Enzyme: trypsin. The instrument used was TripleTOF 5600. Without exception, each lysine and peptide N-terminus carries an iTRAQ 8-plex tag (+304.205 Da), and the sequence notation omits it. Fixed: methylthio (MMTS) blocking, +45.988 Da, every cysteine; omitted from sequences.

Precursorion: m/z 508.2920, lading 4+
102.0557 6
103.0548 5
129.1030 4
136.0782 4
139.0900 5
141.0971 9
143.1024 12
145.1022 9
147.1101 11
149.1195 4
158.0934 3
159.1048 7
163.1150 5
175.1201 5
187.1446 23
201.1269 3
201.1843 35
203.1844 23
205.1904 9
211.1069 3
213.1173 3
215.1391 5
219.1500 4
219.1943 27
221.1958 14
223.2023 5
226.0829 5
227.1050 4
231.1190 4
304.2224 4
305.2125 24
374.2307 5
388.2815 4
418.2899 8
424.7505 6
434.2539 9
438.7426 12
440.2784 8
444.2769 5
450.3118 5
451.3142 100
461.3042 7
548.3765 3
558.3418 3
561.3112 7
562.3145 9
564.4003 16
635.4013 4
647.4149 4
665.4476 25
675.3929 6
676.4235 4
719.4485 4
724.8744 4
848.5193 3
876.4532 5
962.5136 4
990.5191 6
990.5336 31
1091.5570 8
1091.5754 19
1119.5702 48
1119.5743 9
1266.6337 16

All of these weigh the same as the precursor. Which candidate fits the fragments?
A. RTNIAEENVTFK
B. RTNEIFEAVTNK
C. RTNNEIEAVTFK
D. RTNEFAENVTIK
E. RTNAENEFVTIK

Answer: E
Totals of matched b and y ions: 1 for A, 1 for B, 1 for C, 4 for D and 8 for E.

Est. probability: 0.99
Labelled peaks: 102.0557 E immonium; 305.2125 whole tag; 374.2307 b4²⁺; 438.7426 b5²⁺; 451.3142 y1; 564.4003 y2; 665.4476 y3; 724.8744 b10-H2O²⁺; 990.5336 b6; 1091.5754 a7; 1119.5702 b7; 1266.6337 b8